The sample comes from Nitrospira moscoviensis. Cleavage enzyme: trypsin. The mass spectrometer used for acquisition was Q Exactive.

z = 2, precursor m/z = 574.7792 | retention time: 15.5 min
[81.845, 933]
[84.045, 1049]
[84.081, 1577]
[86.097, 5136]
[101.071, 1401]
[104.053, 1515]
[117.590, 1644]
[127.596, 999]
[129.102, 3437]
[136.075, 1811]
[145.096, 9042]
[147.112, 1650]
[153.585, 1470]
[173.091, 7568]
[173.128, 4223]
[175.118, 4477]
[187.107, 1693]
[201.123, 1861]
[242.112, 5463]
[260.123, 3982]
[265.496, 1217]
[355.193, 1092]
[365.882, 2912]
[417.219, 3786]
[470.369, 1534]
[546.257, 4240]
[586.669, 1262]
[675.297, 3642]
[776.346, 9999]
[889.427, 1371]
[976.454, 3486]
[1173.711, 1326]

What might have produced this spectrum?
TASLTEEGNAR, almost certain

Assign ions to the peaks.
776.346 [y7] | 145.096 [a2] | 173.091 [b2] | 242.112 [b3-H2O] | 86.097 [imm(L/I)] | 175.118 [y1] | 546.257 [y5] | 173.128 [int(SL-CO)] | 260.123 [b3] | 417.219 [y4] | 675.297 [y6] | 976.454 [y9] | 201.123 [int(SL)] | 889.427 [y8] | 355.193 [b4-H2O] | 84.045 [imm(E-H2O)]

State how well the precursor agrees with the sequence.
Error -2.7 ppm vs. calculated m/z 574.7807.

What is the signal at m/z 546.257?
m/z 546.257 is assigned as y5, that is, the last 5 residues (EGNAR), charge 1+.